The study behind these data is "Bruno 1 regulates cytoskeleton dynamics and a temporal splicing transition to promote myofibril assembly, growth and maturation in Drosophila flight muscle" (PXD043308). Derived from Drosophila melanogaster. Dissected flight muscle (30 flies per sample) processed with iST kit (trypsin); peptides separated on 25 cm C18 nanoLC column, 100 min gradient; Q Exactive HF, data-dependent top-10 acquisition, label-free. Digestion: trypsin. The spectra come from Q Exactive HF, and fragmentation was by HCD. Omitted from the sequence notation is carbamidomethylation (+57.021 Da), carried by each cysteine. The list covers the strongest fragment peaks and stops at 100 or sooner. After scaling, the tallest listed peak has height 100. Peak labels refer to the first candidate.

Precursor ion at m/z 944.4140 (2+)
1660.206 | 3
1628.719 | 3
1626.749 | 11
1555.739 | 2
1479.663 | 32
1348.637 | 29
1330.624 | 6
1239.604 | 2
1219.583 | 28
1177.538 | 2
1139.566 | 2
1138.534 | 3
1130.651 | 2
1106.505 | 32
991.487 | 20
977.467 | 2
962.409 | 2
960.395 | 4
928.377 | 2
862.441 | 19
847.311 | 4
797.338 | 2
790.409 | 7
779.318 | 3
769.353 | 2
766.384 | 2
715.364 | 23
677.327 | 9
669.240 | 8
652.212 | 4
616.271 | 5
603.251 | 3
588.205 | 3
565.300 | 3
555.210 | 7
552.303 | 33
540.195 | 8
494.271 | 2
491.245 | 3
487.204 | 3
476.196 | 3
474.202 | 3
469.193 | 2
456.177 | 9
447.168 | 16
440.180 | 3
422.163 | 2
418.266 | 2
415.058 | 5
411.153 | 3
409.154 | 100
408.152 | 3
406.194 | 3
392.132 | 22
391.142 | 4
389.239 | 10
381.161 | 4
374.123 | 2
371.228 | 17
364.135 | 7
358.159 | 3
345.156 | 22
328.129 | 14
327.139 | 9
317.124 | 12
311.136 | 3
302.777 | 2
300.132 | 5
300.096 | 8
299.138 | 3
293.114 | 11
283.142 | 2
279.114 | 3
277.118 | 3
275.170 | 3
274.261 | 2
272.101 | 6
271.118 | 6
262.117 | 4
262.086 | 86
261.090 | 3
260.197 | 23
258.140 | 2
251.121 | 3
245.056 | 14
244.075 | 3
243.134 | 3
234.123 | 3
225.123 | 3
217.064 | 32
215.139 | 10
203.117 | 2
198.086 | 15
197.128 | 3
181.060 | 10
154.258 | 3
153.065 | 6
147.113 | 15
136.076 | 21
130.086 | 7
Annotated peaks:
- 147.113: y1 +K
- 260.197: y2 +L
- 389.239: y3 +E
- 552.303: y4 +Y
- 715.364: y5 +Y
- 862.441: y6 +F
- 991.487: y7 +E
- 1106.505: y8 +D
- 1219.583: y9 +I
- 1348.637: y10 +E
- 1479.663: y11 +M
- 1626.749: y12 +F
- 262.086: b2 +M(ox)N
- 409.154: b3 +F
- 540.195: b4 +M
- 669.240: b5 +E
- 130.086: y1-NH3
- 371.228: y3-H2O
- 1330.624: y10-H2O
- 198.086: b2-CH4SO
- 244.075: b2-H2O
- 245.056: b2-NH3
- 345.156: b3-CH4SO
- 391.142: b3-H2O
- 392.132: b3-NH3
- 476.196: b4-CH4SO
- 652.212: b5-NH3
- 381.161: a3
- 215.139: int. EI-CO
- 225.123: int. EI-H2O
- 234.123: int. NF-CO
- 243.134: int. EI
- 251.121: int. FM-CO
- 261.090: int. ME
- 262.117: int. NF
- 277.118: int. EF
- 279.114: int. FM
- 293.114: int. YE
- 358.159: int. EID
- 406.194: int. YEL
- 440.180: int. EFY
- 456.177: int. YYE
- 474.202: int. FYY
- 487.204: int. EIDE
- 555.210: int. DEFY
- 136.076: immonium Y
Candidates:
- M(ox)NFMEIDEFYYELK (confident)
Modifications: oxidation on M1
Formula: C87H122N16O27S2
Precursor mass error: +1.5 ppm
Backbone bonds with an ion: 12 of 13
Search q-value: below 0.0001
Observed mass: 1886.813 Da
Stretches of unproven order: M1-N2